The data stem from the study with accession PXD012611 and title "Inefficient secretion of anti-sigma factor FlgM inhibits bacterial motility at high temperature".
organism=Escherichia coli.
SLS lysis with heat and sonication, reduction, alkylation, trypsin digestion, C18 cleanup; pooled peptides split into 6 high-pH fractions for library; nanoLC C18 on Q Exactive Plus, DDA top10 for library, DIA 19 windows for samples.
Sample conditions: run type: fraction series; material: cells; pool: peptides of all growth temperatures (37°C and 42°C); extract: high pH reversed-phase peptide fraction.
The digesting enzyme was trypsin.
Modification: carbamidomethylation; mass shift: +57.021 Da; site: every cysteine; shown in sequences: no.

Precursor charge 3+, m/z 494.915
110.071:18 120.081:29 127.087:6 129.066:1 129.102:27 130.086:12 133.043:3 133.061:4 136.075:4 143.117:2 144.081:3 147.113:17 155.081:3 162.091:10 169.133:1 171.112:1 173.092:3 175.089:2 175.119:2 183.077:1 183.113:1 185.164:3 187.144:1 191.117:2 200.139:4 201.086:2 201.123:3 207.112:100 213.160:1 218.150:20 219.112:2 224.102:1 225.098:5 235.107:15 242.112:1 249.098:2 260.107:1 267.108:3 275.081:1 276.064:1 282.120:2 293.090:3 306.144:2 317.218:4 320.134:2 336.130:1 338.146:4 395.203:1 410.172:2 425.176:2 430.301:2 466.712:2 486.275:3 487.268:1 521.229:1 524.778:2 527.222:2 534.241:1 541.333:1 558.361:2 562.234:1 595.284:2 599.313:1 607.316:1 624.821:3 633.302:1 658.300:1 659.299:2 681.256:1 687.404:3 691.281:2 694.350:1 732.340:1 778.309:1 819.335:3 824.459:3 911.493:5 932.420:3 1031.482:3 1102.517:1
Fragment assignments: 207.112 is a2 | 120.081 is imm. F | 129.102 is y1-H2O | 218.150 is y2 | 110.071 is imm. H | 147.113 is y1 | 235.107 is b2 | 130.086 is y1-NH3 | 911.493 is y8 | 225.098 is internal HS | 338.146 is internal AEH | 200.139 is y2-H2O | 317.218 is y3 | 267.108 is internal EH | 824.459 is y7 | 624.821 is y11++ | 173.092 is internal AE-CO | 687.404 is y6 | 201.123 is y2-NH3 | 185.164 is internal LV-CO | 143.117 is internal VA-CO | 201.086 is internal AE | 527.222 is b9++ | 430.301 is y4 | 425.176 is internal AEHS | 249.098 is internal EH-H2O | 191.117 is internal FA-CO | 524.778 is y9++ | 306.144 is b3 | 558.361 is y5 | 219.112 is internal FA | 320.134 is internal AEH-H2O | 213.160 is internal LV | 171.112 is internal VA | 541.333 is y5-NH3 | 633.302 is b11++ | 183.077 is internal AE-H2O
Peptide call: SFAEHSHEQLVAK
Assignment confidence: 0.99
Mods: none
Calculated monoisotopic mass: 1481.7263 Da
Backbone bonds with an ion: 11 of 12
Taxon: Escherichia coli
Order taken from the database: S1-F2